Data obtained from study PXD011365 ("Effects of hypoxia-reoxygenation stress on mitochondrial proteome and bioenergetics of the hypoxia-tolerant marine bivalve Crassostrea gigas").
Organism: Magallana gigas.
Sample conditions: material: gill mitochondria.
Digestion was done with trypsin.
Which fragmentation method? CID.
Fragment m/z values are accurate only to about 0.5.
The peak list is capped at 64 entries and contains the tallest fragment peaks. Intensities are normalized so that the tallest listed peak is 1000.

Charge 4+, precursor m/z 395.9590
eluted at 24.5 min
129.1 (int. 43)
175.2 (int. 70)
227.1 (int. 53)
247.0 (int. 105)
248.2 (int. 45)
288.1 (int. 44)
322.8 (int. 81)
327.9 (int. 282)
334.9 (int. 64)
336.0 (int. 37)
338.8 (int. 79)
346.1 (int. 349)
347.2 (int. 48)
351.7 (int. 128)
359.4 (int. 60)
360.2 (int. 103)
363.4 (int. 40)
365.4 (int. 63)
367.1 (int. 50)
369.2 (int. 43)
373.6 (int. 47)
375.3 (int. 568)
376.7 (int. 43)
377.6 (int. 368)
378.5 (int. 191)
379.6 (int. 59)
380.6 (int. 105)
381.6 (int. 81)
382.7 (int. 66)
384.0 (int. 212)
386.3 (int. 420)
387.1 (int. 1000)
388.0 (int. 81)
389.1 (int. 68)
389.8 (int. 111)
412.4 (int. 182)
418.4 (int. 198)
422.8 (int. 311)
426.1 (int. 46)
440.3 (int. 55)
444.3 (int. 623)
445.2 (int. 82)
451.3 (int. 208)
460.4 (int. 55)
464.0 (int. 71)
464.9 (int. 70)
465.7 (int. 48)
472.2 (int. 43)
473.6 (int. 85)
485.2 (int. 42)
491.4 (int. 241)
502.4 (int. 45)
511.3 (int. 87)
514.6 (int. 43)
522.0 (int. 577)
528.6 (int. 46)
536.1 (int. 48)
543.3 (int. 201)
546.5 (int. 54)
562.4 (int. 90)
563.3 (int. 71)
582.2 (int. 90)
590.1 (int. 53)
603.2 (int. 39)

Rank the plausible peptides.
1) QTVEAAHAEAERIR (secure, 99%)

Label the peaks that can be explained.
- 175.2: y1
- 288.1: y2
- 322.8: y5 2+
- 351.7: y9 3+
- 360.2: b7-H2O 2+
- 375.3: y10 3+
- 418.4: y11 3+
- 422.8: y7 2+
- 444.3: y3
- 445.2: y3 iso1
- 491.4: y8 2+
- 511.3: b5-H2O
- 562.4: y10 2+
- 582.2: b6-H2O

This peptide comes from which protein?
Flotillin-2 (CGI_10024320, K1QGA2), residues 335 to 348; the same sequence is also encoded elsewhere (other genes: 3).

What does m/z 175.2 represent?
That peak, m/z 175.2, is y1: the last residue (R), charge 1+.